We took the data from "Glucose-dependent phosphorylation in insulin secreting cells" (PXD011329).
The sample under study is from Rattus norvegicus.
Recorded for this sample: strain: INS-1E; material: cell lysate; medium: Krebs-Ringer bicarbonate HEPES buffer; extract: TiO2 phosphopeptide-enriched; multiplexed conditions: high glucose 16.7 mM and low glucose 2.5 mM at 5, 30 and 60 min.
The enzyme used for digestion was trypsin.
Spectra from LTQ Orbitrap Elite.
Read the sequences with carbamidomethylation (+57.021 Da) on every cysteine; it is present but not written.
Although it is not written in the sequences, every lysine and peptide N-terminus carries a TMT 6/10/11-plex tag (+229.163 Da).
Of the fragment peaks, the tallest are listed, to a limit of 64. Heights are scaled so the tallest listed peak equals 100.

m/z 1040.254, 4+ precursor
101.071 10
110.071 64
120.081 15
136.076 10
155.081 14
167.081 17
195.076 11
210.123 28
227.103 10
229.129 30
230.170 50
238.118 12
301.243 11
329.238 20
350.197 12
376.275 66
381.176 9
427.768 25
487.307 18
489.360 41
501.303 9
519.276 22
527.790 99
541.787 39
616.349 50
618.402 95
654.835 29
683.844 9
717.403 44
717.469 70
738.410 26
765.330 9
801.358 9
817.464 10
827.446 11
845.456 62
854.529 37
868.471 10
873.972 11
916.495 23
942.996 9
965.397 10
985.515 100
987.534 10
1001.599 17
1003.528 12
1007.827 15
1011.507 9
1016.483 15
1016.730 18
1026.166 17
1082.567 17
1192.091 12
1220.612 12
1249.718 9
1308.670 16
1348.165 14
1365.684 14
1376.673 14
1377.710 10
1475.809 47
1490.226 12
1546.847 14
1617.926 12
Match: VSAETQAS(+79.97)PPEGPGTGPSEEGHEAAPEFTFHVEIK [0.99]
PTMs: phosphorylation on S8 | Formula: C174[13C]8H276N43[15N]2O64P | Theoretical neutral mass: 4156.9672 Da | Explained intensity: 69% | Cleavages seen: 20 of 34 | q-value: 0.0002 | Organism: Rattus norvegicus
Peak assignments: Imm-Q = 101.07, Imm-H = 110.07, Imm-F = 120.08, int. GP = 155.08, int. PE = 227.10, intact tag = 230.17, a1 = 301.24, b1 = 329.24, y1 = 376.28, int. PPEG = 381.18, y5++ = 427.77, b3 = 487.31, y2 = 489.36, y6++ = 501.30, b4 = 616.35, y3 = 618.40, b5 = 717.40, y4 = 717.47, y10++ = 738.41, a6 = 817.46, b6-H2O = 827.45, b6 = 845.46, y5 = 854.53, y13++ = 873.97, b7 = 916.50, b8-H3PO4 = 985.52, y6 = 1001.60, b9-H3PO4 = 1082.57, y19++ = 1192.09, y20++ = 1220.61, y8 = 1249.72, b11-H3PO4 = 1308.67, y23++ = 1348.17, b12-H3PO4 = 1365.68, y24++ = 1376.67, y10 = 1475.81, y11 = 1546.85